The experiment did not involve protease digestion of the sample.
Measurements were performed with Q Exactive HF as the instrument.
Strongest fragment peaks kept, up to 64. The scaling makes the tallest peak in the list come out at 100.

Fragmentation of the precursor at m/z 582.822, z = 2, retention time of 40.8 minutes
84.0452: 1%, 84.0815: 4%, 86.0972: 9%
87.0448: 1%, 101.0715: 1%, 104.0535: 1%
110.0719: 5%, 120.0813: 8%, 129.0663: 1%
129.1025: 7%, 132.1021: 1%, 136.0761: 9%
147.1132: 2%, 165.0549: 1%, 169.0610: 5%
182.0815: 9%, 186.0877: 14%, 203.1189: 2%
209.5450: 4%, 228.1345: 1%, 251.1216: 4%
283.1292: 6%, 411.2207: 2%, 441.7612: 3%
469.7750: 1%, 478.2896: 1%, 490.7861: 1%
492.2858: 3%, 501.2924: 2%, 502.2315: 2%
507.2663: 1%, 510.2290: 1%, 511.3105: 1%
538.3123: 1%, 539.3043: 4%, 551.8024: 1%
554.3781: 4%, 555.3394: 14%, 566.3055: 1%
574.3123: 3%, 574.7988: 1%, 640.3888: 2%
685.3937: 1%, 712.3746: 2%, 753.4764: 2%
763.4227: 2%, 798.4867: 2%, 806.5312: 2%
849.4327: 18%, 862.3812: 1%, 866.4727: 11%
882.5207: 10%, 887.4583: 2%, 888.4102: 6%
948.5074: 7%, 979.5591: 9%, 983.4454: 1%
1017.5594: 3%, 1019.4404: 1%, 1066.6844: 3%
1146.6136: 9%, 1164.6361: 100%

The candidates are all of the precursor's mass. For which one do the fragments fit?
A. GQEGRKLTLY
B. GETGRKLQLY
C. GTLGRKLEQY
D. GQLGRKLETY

D

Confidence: 99%
Fragment matches: 182.0815: y1 +Y, 283.1292: y2 +T, 866.4727: y7, 979.5591: y8 +L, 186.0877: b2 +GQ, 640.3888: b6, 753.4764: b7 +L, 882.5207: b8 +E, 441.7612: b8²⁺, 492.2858: b9²⁺ +T, 169.0610: b2-NH3, 574.3123: precursor-NH3²⁺, 1164.6361: precursor, 84.0452: imm. E-H2O, 84.0815: imm. K-NH3, 86.0972: imm. L/I, 101.0715: imm. Q, 136.0761: imm. Y